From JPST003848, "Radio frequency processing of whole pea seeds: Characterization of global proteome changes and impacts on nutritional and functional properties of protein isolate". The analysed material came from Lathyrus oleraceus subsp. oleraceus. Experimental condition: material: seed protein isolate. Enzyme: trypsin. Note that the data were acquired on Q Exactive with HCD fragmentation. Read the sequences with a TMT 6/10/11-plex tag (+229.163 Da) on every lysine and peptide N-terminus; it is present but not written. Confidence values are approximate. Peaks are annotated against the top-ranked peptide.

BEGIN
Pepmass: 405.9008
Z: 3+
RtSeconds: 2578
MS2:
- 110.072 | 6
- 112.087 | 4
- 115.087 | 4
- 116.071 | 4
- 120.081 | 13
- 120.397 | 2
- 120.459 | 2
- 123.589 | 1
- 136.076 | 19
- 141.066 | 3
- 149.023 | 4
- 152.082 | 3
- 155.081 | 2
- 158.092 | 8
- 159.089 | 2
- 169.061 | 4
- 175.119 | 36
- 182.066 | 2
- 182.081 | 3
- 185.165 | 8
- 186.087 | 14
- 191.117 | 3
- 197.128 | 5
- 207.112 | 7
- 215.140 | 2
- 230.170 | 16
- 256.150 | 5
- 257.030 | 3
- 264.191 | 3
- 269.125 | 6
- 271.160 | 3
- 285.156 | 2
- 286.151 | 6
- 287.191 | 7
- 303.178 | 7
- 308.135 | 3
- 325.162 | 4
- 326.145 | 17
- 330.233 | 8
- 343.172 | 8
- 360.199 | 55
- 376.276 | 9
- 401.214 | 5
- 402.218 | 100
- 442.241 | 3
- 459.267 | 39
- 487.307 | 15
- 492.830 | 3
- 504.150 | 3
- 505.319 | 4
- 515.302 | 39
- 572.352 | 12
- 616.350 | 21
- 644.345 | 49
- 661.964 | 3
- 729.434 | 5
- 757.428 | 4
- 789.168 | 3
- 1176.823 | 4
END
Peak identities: 175.119 = y1 +R, 303.178 = y2 +Q, 360.199 = y3 +G, 459.267 = y4 +V, 572.352 = y5 +L, 287.191 = b1 +G, 402.218 = b2 +D, 515.302 = b3 +L, 644.345 = b4 +E, 757.428 = b5 +L, 158.092 = y1-NH3, 286.151 = y2-NH3, 343.172 = y3-NH3, 442.241 = y4-NH3, 487.307 = a3, 616.350 = a4, 729.434 = a5, 186.087 = int GQ, 285.156 = int VGQ, 112.087 = R-NH3 immonium, 230.170 = cleaved tag
Proposed peptides:
- GDLELVGQR	moderate
Observed mass: 1214.681 Da